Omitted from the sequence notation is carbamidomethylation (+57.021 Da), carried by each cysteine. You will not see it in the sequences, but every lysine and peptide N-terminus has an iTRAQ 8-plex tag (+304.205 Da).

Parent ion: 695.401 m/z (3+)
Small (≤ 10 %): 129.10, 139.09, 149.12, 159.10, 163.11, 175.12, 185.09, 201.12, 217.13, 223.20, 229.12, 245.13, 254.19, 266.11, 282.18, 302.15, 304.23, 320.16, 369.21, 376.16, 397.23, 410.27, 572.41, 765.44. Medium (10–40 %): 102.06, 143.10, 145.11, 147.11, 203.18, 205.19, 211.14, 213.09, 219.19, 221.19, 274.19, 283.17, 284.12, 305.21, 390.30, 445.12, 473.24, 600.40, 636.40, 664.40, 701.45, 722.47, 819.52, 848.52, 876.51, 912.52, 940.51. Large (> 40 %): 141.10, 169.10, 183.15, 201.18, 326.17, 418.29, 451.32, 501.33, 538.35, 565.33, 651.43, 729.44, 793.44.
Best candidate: LM[Oxidation]VEFPLDPALSK - secure, 99%
Theoretical neutral mass: 2083.1849 Da | Cleavages seen: 10 of 12 | Protein match: RNA helicase (Dhx38, D4A321) | Stretches of unproven order: P6-D8
Labelled peaks:
102.06  imm E
282.18  internal PAL
284.12  internal DPA
305.21  whole tag
326.17  internal PLD
369.21  internal PALS
376.16  internal M[Oxidation]VE
390.30  a1
410.27  y5^2
418.29  b1
451.32  y1
473.24  internal VEFP
501.33  b2-CH4SO
538.35  y2
565.33  b2
600.40  b3-CH4SO
636.40  a3
651.43  y3
664.40  b3
722.47  y4
729.44  b4-CH4SO
765.44  a4
793.44  b4
819.52  y5
876.51  b5-CH4SO
912.52  a5
940.51  b5

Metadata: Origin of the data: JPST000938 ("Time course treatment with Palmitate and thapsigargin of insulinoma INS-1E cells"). Sample organism: Rattus rattus. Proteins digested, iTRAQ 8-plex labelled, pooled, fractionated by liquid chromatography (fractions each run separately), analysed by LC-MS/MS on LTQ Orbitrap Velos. The sample: material: INS-1E insulinoma cells; strain: INS-1E. Proteolytic enzyme: trypsin. Mass spectrometer LTQ Orbitrap Velos, fragmentation HCD.